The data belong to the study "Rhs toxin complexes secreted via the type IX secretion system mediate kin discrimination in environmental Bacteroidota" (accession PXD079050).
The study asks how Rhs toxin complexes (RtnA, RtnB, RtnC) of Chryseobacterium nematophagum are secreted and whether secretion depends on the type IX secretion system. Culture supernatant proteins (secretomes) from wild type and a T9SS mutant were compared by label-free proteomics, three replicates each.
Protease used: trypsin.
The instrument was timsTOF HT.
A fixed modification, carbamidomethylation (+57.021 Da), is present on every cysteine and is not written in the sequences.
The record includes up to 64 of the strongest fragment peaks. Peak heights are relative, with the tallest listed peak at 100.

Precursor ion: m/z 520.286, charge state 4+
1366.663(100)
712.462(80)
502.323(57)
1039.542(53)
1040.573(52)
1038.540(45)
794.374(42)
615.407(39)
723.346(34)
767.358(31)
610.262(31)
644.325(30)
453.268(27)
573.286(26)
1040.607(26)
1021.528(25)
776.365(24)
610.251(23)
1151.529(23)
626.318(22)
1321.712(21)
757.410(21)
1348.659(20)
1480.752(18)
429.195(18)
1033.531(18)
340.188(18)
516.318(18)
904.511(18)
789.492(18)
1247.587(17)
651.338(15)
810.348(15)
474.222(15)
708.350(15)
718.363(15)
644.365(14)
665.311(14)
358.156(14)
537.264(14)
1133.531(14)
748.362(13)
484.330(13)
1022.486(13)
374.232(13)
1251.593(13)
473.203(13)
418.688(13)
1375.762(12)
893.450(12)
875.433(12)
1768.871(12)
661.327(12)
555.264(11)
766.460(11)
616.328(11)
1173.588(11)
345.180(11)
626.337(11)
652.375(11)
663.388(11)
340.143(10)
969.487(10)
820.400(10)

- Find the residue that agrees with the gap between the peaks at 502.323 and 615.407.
  The match is leucine or isoleucine (L/I): gap 113.084, residue mass 113.084.

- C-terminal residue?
  That is lysine (K).

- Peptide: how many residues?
  18 amino acid residues.

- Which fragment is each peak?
  502.323 [y4], 615.407 [y5 +I], 712.462 [y6 +P], 1321.712 [y11], 345.180 [b3 +SKE], 474.222 [b4 +E], 573.286 [b5 +V], 644.325 [b6 +A], 757.410 [b7 +I], 626.318 [b11^2+], 1366.663 [b12 +D], 1038.540 [y9-H2O], 1039.542 [y9-NH3], 1348.659 [b12-H2O], 616.328 [a6], 340.188 [int(PIE)], 429.195 [int(EEVA)], 453.268 [int(PIEL)], 473.203 [int(KNDD)]

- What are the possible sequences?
  SKEEVAIHKNDDPIELIK (prob. 99%)

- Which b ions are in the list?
  b3, b4, b5, b6, b7, b11 and b12.

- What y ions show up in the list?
  y4, y5, y6 and y11.

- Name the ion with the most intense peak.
  The ion observed at m/z 1366.663 is b12. It represents the first 12 residues (SKEEVAIHKNDD), charge 1+.

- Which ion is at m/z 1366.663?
  m/z 1366.663 represents b12, namely the first 12 residues (SKEEVAIHKNDD), charge 1+.